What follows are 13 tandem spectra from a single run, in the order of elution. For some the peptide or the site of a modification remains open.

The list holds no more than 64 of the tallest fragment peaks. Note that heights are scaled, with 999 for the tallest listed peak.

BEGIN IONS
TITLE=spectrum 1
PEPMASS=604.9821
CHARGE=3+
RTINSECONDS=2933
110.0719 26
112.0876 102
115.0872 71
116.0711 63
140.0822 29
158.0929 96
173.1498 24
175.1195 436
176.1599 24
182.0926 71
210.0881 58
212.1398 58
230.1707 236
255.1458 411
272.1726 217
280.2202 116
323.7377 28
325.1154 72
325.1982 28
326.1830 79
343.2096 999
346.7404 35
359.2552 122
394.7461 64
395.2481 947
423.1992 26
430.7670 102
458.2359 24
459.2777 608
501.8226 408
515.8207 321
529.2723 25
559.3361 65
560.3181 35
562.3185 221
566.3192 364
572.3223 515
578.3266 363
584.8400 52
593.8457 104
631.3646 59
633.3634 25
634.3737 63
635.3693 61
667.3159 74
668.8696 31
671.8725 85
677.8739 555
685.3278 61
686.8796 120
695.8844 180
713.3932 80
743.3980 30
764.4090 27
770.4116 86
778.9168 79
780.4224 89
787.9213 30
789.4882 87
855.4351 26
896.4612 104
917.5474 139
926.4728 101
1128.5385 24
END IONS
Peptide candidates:
* (+229.16)-K(+229.16)SDAGISS(+79.97)ADAPR (confidence 0.90)
* (+229.16)-K(+229.16)SDAGIS(+79.97)SADAPR (confidence 0.10)
The peaks do not settle the modification site.
Marked peaks (first sequence):
ion	m/z
immonium R-NH3	112.0876
y1-NH3	158.0929
y1	175.1195
intact tag	230.1707
y2-NH3	255.1458
y2	272.1726
y3-H2O	325.1982
y3-NH3	326.1830
y3	343.2096
b3 2+	395.2481
b4 2+	430.7670
y4	458.2359
b5 2+	459.2777
b6 2+	515.8207
y5	529.2723
b7 2+	559.3361
prec-H3PO4 3+	572.3223
b8-H3PO4 2+	593.8457
y7-H3PO4	685.3278
b10-H3PO4 2+	686.8796
b3	789.4882
y9-H3PO4	855.4351
b5	917.5474
y10-H3PO4	926.4728
y12-H3PO4	1128.5385

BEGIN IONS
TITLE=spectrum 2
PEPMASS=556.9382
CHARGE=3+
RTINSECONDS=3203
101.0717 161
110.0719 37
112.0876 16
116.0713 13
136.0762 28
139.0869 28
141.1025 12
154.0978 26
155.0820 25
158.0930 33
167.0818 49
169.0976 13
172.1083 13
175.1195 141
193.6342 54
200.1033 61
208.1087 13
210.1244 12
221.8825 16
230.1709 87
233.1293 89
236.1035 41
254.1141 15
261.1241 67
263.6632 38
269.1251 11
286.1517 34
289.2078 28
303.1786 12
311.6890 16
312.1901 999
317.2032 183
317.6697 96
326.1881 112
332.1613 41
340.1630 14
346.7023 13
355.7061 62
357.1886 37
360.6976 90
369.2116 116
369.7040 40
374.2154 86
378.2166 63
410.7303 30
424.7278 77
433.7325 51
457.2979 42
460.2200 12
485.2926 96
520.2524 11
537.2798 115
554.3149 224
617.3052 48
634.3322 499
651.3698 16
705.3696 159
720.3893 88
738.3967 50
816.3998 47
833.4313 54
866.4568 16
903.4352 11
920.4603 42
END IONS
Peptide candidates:
* (+229.16)-SPAS(+79.97)PSQAPYAQR (confidence 0.99)
Marked peaks:
ion	m/z
immonium Q	101.0717
immonium R-NH3	112.0876
immonium Y	136.0762
int. PA-CO	141.1025
y1-NH3	158.0930
int. PA	169.0976
int. QA-CO	172.1083
y1	175.1195
int. QA	200.1033
intact tag	230.1709
int. PY-CO	233.1293
int. PY	261.1241
y2-NH3	286.1517
a1	289.2078
y2	303.1786
b1	317.2032
y5 2+	317.6697
int. APY	332.1613
y3-NH3	357.1886
y3	374.2154
a3	457.2979
int. QAPY	460.2200
b3	485.2926
y4-NH3	520.2524
y4	537.2798
b4-H3PO4	554.3149
y5-NH3	617.3052
y5	634.3322
b5-H3PO4	651.3698
y6	705.3696
b6-H3PO4	738.3967
y7-NH3	816.3998
y7	833.4313
b7-H3PO4	866.4568
y8-NH3	903.4352
y8	920.4603

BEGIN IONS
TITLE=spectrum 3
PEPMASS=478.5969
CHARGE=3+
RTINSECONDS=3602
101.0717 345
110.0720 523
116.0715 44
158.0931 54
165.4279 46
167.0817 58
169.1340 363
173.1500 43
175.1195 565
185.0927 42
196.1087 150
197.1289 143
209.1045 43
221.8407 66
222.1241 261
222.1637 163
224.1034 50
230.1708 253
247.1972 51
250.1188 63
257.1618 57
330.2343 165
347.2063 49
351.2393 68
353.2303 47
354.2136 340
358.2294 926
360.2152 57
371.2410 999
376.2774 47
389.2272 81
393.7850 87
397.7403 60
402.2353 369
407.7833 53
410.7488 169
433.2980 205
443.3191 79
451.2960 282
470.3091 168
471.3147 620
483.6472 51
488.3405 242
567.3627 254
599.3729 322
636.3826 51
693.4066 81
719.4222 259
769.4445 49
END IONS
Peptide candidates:
* (+229.16)-QIQTS(+79.97)PVPVR (confidence 0.90)
* (+229.16)-QIQT(+79.97)SPVPVR (confidence 0.10)
The peaks do not settle the modification site.
Marked peaks (first sequence):
ion	m/z
immonium Q	101.0717
y1-NH3	158.0931
int. PV-CO	169.1340
y1	175.1195
int. PV	197.1289
intact tag	230.1708
y2-NH3	257.1618
a1	330.2343
y3-H2O	353.2303
y3-NH3	354.2136
b1	358.2294
y3	371.2410
a2	443.3191
y4	470.3091
b2	471.3147
y5	567.3627
b3	599.3729
y6-H3PO4	636.3826
b5-H3PO4	769.4445

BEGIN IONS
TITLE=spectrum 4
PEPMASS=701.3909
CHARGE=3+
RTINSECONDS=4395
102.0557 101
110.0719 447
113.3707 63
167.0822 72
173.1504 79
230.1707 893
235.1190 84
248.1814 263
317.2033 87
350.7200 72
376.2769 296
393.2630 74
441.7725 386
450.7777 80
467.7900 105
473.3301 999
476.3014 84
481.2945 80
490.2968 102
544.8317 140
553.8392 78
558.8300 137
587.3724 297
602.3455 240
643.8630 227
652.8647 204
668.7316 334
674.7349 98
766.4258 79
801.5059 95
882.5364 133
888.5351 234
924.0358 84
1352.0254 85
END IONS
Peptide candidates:
* (+229.16)-QRVSLS(+79.97)PHSTLNPK(+229.16) (confidence 0.98)
Marked peaks:
ion	m/z
immonium H	110.0719
intact tag	230.1707
int. PH	235.1190
b4 2+	350.7200
y1	376.2769
b6-H3PO4 2+	441.7725
y2	473.3301
b7-H3PO4 2+	490.2968
b8-H3PO4 2+	558.8300
y3	587.3724
b9-H3PO4 2+	602.3455
b10-H3PO4 2+	652.8647
prec-H3PO4 3+	668.7316
b12-H3PO4 2+	766.4258
y5	801.5059
b6-H3PO4	882.5364
y6	888.5351

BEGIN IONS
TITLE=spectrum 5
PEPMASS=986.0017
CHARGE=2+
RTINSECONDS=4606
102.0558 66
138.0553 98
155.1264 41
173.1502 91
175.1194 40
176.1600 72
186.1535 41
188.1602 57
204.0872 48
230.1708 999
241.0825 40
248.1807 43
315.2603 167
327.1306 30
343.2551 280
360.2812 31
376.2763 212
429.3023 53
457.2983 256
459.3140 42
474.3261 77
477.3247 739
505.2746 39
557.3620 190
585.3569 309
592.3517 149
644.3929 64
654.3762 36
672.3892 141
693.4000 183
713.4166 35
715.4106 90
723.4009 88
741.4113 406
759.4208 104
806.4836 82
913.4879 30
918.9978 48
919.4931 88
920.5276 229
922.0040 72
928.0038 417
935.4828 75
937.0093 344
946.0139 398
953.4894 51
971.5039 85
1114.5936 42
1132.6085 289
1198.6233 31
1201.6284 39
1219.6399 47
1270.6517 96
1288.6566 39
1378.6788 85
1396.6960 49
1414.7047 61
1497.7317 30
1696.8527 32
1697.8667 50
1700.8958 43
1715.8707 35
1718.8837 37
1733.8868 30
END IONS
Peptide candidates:
* (+229.16)-LNQSS(+79.97)PDNLTDTK(+229.16) (confidence 0.95)
Marked peaks:
ion	m/z
intact tag	230.1708
a1	315.2603
int. PDN	327.1306
b1	343.2551
y1	376.2763
a2	429.3023
b2	457.2983
y2-H2O	459.3140
y2	477.3247
a3	557.3620
b3	585.3569
y3	592.3517
a4	644.3929
b4-H2O	654.3762
b4	672.3892
y4	693.4000
b5-H3PO4	741.4113
y5	806.4836
y6	920.5276
prec-H3PO4 2+	937.0093
b7-H3PO4	953.4894
y8-H2O	1114.5936
y8	1132.6085
y9-H3PO4	1201.6284
y10-H3PO4	1288.6566
b11-H3PO4	1396.6960
b12-H3PO4	1497.7317

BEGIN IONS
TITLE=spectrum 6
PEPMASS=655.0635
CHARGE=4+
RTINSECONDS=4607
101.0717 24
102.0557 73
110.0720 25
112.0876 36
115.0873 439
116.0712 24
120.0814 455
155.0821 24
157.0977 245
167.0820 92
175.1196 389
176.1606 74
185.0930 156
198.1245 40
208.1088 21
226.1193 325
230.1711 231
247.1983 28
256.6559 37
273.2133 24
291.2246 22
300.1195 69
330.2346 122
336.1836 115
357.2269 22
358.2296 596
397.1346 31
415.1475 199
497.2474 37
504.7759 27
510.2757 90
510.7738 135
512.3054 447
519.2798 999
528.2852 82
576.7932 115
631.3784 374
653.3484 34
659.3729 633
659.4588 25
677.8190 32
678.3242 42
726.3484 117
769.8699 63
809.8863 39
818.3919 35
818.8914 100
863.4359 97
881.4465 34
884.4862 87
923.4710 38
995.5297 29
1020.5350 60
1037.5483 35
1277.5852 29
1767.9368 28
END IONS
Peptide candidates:
* (+229.16)-QPGFPQPSPSDDPSLS(+79.97)PRQDR (confidence 0.80)
* (+229.16)-QPGFPQPSPSDDPS(+79.97)LSPRQDR (confidence 0.15)
The peaks do not settle the modification site.
Marked peaks (first sequence):
ion	m/z
immonium Q	101.0717
immonium R-NH3	112.0876
immonium F	120.0814
int. PG	155.0821
int. PS-CO	157.0977
int. PS-H2O	167.0820
y1	175.1196
int. PS	185.0930
int. PQ-CO	198.1245
int. PQ	226.1193
intact tag	230.1711
int. PSD	300.1195
a1	330.2346
y5 2+	336.1836
b1	358.2296
int. PSDD	415.1475
int. PRQD	497.2474
b3	512.3054
y9-H3PO4 2+	519.2798
y10-H3PO4 2+	576.7932
a4	631.3784
y5-H2O	653.3484
b4	659.3729
y12-H3PO4 2+	677.8190
y12-H3PO4 2+ isotope	678.3242
y13-H3PO4 2+	726.3484
y14-H3PO4 2+	769.8699
y15-H3PO4 2+	818.3919
b6	884.4862
y9-H3PO4	1037.5483

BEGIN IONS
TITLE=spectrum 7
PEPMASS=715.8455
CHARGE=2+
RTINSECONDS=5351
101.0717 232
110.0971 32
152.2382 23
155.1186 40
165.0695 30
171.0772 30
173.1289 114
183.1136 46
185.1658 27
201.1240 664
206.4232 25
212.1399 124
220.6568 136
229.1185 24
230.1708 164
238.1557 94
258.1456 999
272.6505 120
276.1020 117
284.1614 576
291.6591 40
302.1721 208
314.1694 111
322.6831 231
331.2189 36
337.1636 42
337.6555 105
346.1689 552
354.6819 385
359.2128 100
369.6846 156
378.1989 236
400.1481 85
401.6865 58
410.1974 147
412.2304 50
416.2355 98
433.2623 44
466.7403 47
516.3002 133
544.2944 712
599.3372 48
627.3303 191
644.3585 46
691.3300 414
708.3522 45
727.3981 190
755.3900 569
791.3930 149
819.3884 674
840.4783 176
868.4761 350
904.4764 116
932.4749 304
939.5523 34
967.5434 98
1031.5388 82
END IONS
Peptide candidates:
* (+229.16)-EGQM(+15.99)QLVTS(+79.97)L (confidence 0.95)
Marked peaks:
ion	m/z
immonium Q	101.0717
y2-H3PO4	201.1240
intact tag	230.1708
y3-H3PO4	302.1721
a1	331.2189
b1	359.2128
y3	400.1481
b2	416.2355
a3	516.3002
b3	544.2944
b4-CH4SO	627.3303
b4	691.3300
b5-CH4SO	755.3900
a5	791.3930
b5	819.3884
b6-CH4SO	868.4761
a6	904.4764
b6	932.4749
b7-CH4SO	967.5434
b7	1031.5388

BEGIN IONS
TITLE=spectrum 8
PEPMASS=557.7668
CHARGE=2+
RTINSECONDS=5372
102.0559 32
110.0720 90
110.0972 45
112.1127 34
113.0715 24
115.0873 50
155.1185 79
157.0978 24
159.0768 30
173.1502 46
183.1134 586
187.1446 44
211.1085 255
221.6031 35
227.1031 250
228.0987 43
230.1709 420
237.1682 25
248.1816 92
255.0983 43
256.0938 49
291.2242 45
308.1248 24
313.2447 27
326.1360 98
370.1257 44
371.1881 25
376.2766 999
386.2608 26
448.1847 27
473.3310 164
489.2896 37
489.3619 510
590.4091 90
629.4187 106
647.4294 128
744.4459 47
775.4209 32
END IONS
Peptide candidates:
* (+42.01)-GT(+79.97)EDTLK(+229.16) (confidence 0.95)
Marked peaks:
ion	m/z
immonium E	102.0559
intact tag	230.1709
y1	376.2766
y2	489.3619
y3	590.4091

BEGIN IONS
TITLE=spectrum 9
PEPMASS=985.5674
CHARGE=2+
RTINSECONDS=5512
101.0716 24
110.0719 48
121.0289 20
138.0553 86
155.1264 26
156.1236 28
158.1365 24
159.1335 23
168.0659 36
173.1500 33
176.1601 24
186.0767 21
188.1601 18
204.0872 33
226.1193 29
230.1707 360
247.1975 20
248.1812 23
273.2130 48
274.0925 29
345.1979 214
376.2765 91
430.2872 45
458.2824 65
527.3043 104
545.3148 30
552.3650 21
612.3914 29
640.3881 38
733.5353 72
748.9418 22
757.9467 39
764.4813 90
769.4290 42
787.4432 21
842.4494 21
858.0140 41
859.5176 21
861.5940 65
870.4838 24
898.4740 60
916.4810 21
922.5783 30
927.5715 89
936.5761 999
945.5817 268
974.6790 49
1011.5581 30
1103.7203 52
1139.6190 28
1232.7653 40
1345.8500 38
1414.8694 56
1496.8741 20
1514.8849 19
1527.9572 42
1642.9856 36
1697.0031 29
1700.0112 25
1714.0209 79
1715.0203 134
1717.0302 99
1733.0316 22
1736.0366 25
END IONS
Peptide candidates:
* (+229.16)-DLS(+79.97)LEEIQK(+229.16)K(+229.16) (confidence 0.99)
Marked peaks:
ion	m/z
immonium Q	101.0716
intact tag	230.1707
b1	345.1979
y1	376.2765
a2	430.2872
b2	458.2824
b3-H3PO4	527.3043
y5 2+	552.3650
b4-H3PO4	640.3881
y2	733.5353
b9-H3PO4 2+	748.9418
y9-H3PO4 2+	764.4813
b5-H3PO4	769.4290
y3	861.5940
b6-H3PO4	898.4740
prec-H3PO4 2+	936.5761
y4	974.6790
b7-H3PO4	1011.5581
y5	1103.7203
b8-H3PO4	1139.6190
y6	1232.7653
y7	1345.8500
y8-H3PO4	1414.8694
b9-H3PO4	1496.8741
y9-H3PO4	1527.9572

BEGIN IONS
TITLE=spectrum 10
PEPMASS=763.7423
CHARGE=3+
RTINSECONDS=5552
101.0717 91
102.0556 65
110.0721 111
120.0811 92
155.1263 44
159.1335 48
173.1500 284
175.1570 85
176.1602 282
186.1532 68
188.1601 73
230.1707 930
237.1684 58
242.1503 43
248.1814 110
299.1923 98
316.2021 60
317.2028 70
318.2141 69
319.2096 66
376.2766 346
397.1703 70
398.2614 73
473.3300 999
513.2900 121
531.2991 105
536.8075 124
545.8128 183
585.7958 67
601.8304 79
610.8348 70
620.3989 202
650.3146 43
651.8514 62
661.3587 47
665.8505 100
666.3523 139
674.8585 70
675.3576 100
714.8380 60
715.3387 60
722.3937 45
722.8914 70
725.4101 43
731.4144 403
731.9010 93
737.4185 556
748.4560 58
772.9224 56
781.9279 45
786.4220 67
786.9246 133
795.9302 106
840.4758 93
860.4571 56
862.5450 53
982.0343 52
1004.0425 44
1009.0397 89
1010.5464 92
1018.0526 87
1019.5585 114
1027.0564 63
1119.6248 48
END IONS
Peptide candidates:
* (+229.16)-S(+79.97)VDK(+229.16)SDEELQFPK(+229.16) (confidence 0.90)
* (+229.16)-SVDK(+229.16)S(+79.97)DEELQFPK(+229.16) (confidence 0.05)
The peaks do not settle the modification site.
Marked peaks (first sequence):
ion	m/z
immonium Q	101.0717
immonium E	102.0556
immonium F	120.0811
intact tag	230.1707
y2 2+	237.1684
y1	376.2766
b1	397.1703
b2-H3PO4	398.2614
y2	473.3300
b3-H3PO4	513.2900
b6-H3PO4 2+	536.8075
b6 2+	585.7958
y3	620.3989
b7 2+	650.3146
b8-H3PO4 2+	665.8505
b8-H3PO4 2+ isotope	666.3523
int. DK(+229.16)SD	675.3576
b8 2+	714.8380
b8 2+ isotope	715.3387
b9-H3PO4 2+	722.3937
b9-H3PO4 2+ isotope	722.8914
y4	748.4560
b10-H3PO4 2+	786.4220
y7	1119.6248

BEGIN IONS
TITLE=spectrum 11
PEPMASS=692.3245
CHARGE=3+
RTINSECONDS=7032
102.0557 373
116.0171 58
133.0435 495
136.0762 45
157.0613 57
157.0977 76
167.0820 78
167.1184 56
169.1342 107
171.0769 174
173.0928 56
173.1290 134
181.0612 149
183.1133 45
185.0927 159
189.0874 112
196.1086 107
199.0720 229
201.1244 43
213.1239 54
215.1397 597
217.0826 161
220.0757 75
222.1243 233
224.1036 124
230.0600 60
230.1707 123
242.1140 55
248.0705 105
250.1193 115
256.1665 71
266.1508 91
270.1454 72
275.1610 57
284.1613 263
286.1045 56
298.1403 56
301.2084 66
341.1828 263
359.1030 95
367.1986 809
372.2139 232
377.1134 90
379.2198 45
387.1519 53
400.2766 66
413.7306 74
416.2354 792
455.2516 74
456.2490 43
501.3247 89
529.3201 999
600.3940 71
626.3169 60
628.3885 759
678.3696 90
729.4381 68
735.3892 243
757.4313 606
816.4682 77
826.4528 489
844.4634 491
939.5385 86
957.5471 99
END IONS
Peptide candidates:
* (+229.16)-ADIVESLC(+57.02)SESTATS(+79.97)PV (confidence 0.70)
* (+229.16)-ADIVESLC(+57.02)S(+79.97)ESTATSPV (confidence 0.10)
* (+229.16)-ADIVESLC(+57.02)SES(+79.97)TATSPV (confidence 0.05)
The peaks do not settle the modification site.
Marked peaks (first sequence):
ion	m/z
immonium E	102.0557
immonium C(cam)	133.0435
int. ST-H2O	171.0769
int. TA	173.0928
int. SL-CO	173.1290
int. SL-H2O	183.1133
int. ST	189.0874
int. ES-H2O	199.0720
int. SL	201.1244
y2	215.1397
int. ES	217.0826
int. C(+57.02)S-CO	220.0757
int. C(+57.02)S-H2O	230.0600
intact tag	230.1707
int. C(+57.02)S	248.0705
y3-H3PO4	284.1613
b1	301.2084
int. C(+57.02)SE-H2O	359.1030
int. C(+57.02)SE	377.1134
b2	416.2354
y5-H3PO4	456.2490
a3	501.3247
b3	529.3201
a4	600.3940
b4	628.3885
a5	729.4381
b5	757.4313
a6	816.4682
b6-H2O	826.4528
b6	844.4634
b7-H2O	939.5385
b7	957.5471

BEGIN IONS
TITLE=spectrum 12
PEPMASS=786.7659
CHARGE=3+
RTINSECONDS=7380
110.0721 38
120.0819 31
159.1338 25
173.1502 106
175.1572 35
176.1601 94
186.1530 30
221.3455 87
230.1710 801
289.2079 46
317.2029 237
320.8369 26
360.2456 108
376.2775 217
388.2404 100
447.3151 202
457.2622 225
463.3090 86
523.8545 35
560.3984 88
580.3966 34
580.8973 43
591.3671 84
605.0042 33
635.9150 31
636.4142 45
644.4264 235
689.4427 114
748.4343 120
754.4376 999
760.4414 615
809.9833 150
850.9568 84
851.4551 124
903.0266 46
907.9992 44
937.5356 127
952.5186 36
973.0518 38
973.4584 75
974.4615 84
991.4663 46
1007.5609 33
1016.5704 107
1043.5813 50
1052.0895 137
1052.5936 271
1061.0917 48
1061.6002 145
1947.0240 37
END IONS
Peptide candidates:
* (+229.16)-SAS(+79.97)WGSADQLK(+229.16)EIAK(+229.16) (confidence 0.90)
* (+229.16)-SASWGS(+79.97)ADQLK(+229.16)EIAK(+229.16) (confidence 0.10)
The peaks do not settle the modification site.
Marked peaks (first sequence):
ion	m/z
intact tag	230.1710
a1	289.2079
b1	317.2029
a2	360.2456
y1	376.2775
b2	388.2404
y2	447.3151
b3-H3PO4	457.2622
y5 2+	523.8545
y3	560.3984
y6 2+	580.3966
y6 2+ isotope	580.8973
y7-NH3 2+	635.9150
y7-NH3 2+ isotope	636.4142
y7 2+	644.4264
y4	689.4427
b12-H3PO4 2+	850.9568
b12-H3PO4 2+ isotope	851.4551
b8-H3PO4	973.4584
b8-H3PO4 isotope	974.4615

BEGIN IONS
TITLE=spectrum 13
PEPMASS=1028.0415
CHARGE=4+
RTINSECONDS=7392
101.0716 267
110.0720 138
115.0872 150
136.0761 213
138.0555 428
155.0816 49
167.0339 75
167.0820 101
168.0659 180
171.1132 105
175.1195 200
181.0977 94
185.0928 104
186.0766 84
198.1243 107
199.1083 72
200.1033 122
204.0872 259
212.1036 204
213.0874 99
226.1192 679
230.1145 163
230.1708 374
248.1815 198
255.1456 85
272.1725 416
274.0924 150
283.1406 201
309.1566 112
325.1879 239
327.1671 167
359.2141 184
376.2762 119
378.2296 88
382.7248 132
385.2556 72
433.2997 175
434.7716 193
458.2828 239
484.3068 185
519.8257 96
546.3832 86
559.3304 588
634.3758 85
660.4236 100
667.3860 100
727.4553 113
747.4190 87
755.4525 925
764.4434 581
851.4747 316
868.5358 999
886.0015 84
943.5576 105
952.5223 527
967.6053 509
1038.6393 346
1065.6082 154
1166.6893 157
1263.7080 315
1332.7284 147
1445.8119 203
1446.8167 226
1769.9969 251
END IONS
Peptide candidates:
* (+229.16)-EVTPVLVAQTQSSGPQTSTTPQVLS(+79.97)PTITSPPNALPR (confidence 0.98)
Marked peaks:
ion	m/z
immonium Q	101.0716
int. GP	155.0816
int. SP-H2O	167.0820
int. VA	171.1132
y1	175.1195
int. TP-H2O	181.0977
int. SP	185.0928
int. PQ-CO	198.1243
int. TP	199.1083
int. AQ	200.1033
int. PN	212.1036
int. PQ	226.1192
int. QT	230.1145
intact tag	230.1708
y2-NH3	255.1456
y2	272.1725
int. GPQ	283.1406
int. PPN	309.1566
int. PQV	325.1879
int. PQT	327.1671
b1	359.2141
y7 2+	382.7248
y3	385.2556
b2	458.2828
b3	559.3304
y6	667.3860
a5	727.4553
y7-NH3	747.4190
b5	755.4525
y7	764.4434
y8	851.4747
b6	868.5358
y9	952.5223
b7	967.6053
b8	1038.6393
y10	1065.6082
y12	1263.7080
y13-H3PO4	1332.7284
y14-H3PO4	1445.8119
y14-H3PO4 isotope	1446.8167
y17-H3PO4	1769.9969

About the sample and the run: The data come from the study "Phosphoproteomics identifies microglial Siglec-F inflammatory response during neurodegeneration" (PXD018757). The origin of the sample is Mus musculus. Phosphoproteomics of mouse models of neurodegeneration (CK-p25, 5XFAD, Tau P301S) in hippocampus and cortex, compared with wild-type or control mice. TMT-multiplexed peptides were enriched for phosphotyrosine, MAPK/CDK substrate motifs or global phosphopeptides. Recorded for this sample: method: TMT labelled, phosphopeptide enrichment, LC-MS/MS. Cleaved with trypsin. Acquired with HCD fragmentation.